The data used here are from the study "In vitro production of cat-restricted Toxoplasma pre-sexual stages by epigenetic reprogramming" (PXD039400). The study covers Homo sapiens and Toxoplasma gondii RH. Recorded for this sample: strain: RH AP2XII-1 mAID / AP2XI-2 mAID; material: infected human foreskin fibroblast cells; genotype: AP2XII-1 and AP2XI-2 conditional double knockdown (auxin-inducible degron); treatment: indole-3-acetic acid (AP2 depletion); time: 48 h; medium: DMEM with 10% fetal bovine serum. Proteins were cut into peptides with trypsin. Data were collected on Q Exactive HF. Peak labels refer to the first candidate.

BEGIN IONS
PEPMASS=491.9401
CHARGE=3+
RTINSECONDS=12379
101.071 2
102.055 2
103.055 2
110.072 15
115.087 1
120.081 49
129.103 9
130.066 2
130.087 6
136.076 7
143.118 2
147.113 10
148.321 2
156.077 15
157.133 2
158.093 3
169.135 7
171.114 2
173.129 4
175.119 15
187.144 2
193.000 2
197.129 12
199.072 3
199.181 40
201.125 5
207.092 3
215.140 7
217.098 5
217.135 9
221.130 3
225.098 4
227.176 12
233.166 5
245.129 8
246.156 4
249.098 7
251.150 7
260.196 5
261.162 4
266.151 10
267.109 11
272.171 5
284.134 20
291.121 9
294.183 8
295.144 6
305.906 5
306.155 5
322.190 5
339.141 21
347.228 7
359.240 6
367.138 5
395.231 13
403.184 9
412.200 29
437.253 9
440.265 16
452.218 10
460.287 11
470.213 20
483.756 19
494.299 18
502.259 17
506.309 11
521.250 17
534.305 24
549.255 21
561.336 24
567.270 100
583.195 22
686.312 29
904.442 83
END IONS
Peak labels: immonium Q at 101.071 | immonium H at 110.072 | immonium F at 120.081 | y1 at 156.077 | int PV-CO at 169.135 | int SI-CO at 173.129 | int PV at 197.129 | a2 at 199.181 | int SI at 201.125 | int FP-CO at 217.135 | b2 at 227.176 | int IF-CO at 233.166 | int FP at 245.129 | int IH at 251.150 | int IF at 261.162 | y2-NH3 at 267.109 | y2 at 284.134 | int PWQ at 412.200 | int VSIH at 437.253 | y3 at 470.213 | y8^2 at 502.259 | int PVSIH at 534.305 | y4-H2O at 549.255 | y4 at 567.270 | y7 at 904.442
Putative peptide: LIFPVSIHPWQH
Chance of being right: 99%
Formula: C73H104N18O15
Error: +3.8 ppm
Intensity explained: 57%
Bonds covered: 7 of 11
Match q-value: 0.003
From protein: Putative minor histocompatibility antigen h13 (BN1205_060080, B9Q7C9)
Residues: 271-282
Species: Toxoplasma gondii
Precursor neutral mass: 1472.798 Da
Stretches of unproven order: F3-P4, S6-H8